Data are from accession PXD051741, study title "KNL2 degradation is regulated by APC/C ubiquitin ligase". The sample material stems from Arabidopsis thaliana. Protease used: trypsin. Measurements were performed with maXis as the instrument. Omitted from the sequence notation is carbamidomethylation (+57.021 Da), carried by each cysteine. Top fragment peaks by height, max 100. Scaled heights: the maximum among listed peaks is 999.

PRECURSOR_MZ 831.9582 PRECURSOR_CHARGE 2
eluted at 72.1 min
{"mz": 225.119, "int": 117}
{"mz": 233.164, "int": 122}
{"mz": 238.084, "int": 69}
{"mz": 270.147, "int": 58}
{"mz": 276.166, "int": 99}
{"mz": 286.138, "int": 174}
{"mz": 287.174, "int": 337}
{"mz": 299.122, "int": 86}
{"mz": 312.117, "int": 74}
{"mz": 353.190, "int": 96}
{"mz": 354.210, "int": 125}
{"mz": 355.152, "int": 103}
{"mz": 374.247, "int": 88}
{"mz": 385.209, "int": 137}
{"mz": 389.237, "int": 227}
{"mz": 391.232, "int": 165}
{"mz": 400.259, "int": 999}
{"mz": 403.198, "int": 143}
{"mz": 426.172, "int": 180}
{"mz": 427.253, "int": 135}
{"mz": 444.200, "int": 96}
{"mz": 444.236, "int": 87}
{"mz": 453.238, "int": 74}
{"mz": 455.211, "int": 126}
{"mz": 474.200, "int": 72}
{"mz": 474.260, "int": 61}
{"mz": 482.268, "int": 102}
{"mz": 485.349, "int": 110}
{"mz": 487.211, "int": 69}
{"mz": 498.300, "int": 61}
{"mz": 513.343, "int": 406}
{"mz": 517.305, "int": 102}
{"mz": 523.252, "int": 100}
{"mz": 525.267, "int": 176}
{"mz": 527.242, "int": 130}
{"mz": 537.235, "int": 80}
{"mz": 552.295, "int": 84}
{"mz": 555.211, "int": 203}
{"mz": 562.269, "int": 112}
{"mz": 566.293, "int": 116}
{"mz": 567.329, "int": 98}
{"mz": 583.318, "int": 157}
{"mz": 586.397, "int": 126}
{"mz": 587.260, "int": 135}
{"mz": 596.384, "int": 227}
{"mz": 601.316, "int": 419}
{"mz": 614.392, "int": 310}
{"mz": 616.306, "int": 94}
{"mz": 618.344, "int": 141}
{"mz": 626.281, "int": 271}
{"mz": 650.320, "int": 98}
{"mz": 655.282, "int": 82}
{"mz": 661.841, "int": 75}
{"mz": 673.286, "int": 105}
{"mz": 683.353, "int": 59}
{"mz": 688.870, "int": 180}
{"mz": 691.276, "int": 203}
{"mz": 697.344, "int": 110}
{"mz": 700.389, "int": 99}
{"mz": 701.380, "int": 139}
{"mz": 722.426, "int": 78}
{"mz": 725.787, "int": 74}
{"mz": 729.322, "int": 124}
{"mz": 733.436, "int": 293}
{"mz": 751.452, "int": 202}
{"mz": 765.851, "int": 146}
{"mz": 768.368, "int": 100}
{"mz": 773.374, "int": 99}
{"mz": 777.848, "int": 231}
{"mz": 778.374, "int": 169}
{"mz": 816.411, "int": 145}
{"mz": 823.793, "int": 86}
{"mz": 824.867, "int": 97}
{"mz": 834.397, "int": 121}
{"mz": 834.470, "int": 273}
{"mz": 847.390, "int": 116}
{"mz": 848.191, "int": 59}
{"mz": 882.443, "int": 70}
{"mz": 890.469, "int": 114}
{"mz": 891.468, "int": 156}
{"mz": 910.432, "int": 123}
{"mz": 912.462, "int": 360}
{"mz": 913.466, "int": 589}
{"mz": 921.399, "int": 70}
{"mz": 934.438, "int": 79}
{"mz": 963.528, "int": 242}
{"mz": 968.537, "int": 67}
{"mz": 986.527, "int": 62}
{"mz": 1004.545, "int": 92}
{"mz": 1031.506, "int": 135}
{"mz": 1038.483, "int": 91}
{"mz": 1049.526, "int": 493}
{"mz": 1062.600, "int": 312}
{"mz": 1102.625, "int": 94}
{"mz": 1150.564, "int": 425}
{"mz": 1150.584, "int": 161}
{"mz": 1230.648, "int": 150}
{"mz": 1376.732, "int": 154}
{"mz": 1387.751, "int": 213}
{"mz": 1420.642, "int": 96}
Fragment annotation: [(389.237, "y3+"), (601.316, "y5+"), (700.389, "y6+"), (912.462, "y8+"), (1049.526, "y9+"), (525.267, "y9++"), (1150.564, "y10+"), (1376.732, "y12+"), (688.870, "y12++"), (287.174, "b2+"), (400.259, "b3+"), (513.343, "b4+"), (614.392, "b5+"), (751.452, "b6+"), (963.528, "b8+"), (482.268, "b8++"), (1062.600, "b9+"), (1387.751, "b12+"), (583.318, "y5-H2O+"), (683.353, "y6-NH3+"), (1031.506, "y9-H2O+"), (596.384, "b5-H2O+"), (733.436, "b6-H2O+"), (485.349, "a4+"), (586.397, "a5+"), (455.211, "internal PDIE")]
Interpretation: [+26.0157]-LFLLTHPDVPDIEK
Probability correct: 0.85
Other contenders: -
Explained intensity: 44%
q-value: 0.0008
Source protein: 26S proteasome non-ATPase regulatory subunit 6 homolog (RPN7, Q93Y35)
Neutral mass: 1661.902 Da
Order taken from the database: L1-F2, P7-D8, P10-D11, E13-K14